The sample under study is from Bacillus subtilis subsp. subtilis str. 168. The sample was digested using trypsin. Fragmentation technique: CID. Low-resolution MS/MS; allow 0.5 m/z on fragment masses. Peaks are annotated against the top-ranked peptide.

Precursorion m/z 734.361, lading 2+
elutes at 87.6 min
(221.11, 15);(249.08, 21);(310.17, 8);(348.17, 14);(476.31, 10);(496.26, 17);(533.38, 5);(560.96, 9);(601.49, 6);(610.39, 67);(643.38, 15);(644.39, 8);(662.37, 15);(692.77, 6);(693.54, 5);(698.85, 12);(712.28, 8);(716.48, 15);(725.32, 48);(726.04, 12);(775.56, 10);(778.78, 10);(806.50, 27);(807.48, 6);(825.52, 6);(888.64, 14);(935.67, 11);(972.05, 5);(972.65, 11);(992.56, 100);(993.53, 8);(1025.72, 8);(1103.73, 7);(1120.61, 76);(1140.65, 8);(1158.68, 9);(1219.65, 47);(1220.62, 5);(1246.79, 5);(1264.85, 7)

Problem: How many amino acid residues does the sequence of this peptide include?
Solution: The peptide has 12 residues.

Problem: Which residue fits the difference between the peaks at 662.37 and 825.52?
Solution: The gap amounts to 163.15; the matching residue is tyrosine (Y) at residue mass 163.06.

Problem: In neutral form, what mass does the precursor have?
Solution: Neutral mass = 2 × (m/z − 1.00728) = 1466.707 Da.

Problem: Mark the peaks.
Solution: 310.17 is y2; 496.26 is y4; 643.38 is y5; 806.50 is y6; 935.67 is y7; 992.56 is y8; 1120.61 is y9; 560.96 is y9²⁺; 1219.65 is y10; 610.39 is y10²⁺; 249.08 is b2; 348.17 is b3; 476.31 is b4; 533.38 is b5; 662.37 is b6; 825.52 is b7; 1158.68 is b10; 601.49 is y10-H2O²⁺; 1140.65 is b10-H2O; 221.11 is a2; 725.32 is precursor-H2O²⁺; 993.53 is y8 iso1; 1220.62 is y10 iso1

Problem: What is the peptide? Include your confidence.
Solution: TFVQGEYFSVYK
Match probability: 0.99
Competing matches: none

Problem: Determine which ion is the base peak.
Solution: It is y8 at m/z 992.56: the last 8 residues (GEYFSVYK), charge 1+.

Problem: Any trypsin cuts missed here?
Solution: Missed sites: 0.

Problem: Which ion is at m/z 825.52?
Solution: That's b7 at m/z 825.52, in other words the first 7 residues (TFVQGEY), charge 1+.

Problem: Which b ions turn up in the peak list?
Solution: b2, b3, b4, b5, b6, b7 and b10.